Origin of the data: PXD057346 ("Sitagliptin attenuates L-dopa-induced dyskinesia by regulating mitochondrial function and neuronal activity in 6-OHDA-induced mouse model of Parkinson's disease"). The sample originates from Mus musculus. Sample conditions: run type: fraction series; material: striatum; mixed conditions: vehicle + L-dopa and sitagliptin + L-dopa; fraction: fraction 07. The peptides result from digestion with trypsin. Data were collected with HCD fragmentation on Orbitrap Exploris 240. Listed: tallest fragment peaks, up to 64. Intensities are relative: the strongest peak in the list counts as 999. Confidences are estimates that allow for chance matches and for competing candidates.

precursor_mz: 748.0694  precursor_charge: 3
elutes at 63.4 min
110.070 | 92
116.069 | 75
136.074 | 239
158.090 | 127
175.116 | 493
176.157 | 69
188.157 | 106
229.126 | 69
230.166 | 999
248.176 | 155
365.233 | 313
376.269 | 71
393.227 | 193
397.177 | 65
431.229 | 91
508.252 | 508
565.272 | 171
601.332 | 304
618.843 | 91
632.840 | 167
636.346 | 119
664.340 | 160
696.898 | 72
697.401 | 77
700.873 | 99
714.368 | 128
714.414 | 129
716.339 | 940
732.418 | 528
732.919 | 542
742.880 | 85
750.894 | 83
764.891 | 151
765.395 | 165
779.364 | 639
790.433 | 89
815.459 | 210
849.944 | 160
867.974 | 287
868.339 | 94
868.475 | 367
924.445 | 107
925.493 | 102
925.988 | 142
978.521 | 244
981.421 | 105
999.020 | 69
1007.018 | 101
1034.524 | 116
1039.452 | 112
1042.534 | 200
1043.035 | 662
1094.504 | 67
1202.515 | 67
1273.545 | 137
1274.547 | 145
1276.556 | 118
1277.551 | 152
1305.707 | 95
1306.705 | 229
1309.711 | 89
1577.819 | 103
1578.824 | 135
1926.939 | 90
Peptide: [+229.1629]-YDGVDAGK[+229.1629]YTIGLGQAR
P(correct): 99%
Other contenders: nothing close
Modifications: a TMT 6/10/11-plex tag on the N-terminus and a TMT 6/10/11-plex tag on K8 | Theoretical neutral mass: 2241.2159 Da | Error: -13.2 ppm | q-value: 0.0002 | Protein: Hydroxymethylglutaryl-CoA synthase, cytoplasmic (Hmgcs1, Q8JZK9) | Protein positions: 39-55 | Neutral mass: 2241.186 Da | Order taken from the database: G7-K8, G14-Q15
Assignments: immonium Y at 136.07, y1-NH3 at 158.09, y1 at 175.12, y2-NH3 at 229.13, tag ion at 230.17, a1 at 365.23, b1 at 393.23, y4 at 431.23, b2 at 508.25, b3 at 565.27, y6 at 601.33, b8 2+ at 632.84, a4 at 636.35, b4 at 664.34, y11 2+ at 696.90, y11 2+ iso1 at 697.40, b9 2+ at 714.37, y7 at 714.41, y12 2+ at 732.42, y12 2+ iso1 at 732.92, b10 2+ at 764.89, b10 2+ iso1 at 765.40, b5 at 779.36, y8 at 815.46, b12 2+ at 849.94, y15 2+ at 867.97, y15 2+ iso1 at 868.48, y16 2+ at 925.49, b14-H2O 2+ at 925.99, y9 at 978.52, b15 2+ at 999.02